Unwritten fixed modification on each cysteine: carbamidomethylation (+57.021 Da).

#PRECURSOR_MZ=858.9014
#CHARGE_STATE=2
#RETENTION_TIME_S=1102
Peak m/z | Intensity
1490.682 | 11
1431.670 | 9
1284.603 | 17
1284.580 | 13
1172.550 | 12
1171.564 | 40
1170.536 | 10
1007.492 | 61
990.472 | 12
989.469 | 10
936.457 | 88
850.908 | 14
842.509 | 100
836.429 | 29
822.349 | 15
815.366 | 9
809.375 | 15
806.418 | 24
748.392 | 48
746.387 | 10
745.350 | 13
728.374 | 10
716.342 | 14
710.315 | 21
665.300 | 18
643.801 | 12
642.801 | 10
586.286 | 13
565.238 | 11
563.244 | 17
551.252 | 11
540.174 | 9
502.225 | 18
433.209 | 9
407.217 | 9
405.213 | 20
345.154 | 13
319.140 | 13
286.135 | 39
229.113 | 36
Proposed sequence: VEGFNYAGMGNSTNKK, probability 0.90
Modifications: none; Calculated monoisotopic mass: 1715.7937 Da; Error: -3.2 ppm; Bonds covered: 7 of 15; Taxon: Mus musculus; Stretches of unproven order: E2-G3, G8-M9, G10-K16
Fragment matches: y9 936.46; y10 1007.49; y7 748.39; b3 286.14; b6 710.32; a4 405.21; y12 1284.60; y15++ 809.38; y13++ 716.34; GFN internal 319.14; y10-NH3 990.47; y11 1170.54; y10-H2O 989.47; y12++ 642.80; y13 1431.67; b4 433.21

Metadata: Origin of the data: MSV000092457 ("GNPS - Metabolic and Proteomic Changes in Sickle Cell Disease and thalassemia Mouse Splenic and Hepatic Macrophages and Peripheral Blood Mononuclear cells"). Sample from Mus musculus. Experimental condition: material: spleen macrophages; health: beta-thalassemia; genotype: Hbbth3/+ (heterozygous beta1/beta2 globin deletion). Proteolytic enzyme: trypsin. The mass spectrometer used for acquisition was timsTOF Pro 2.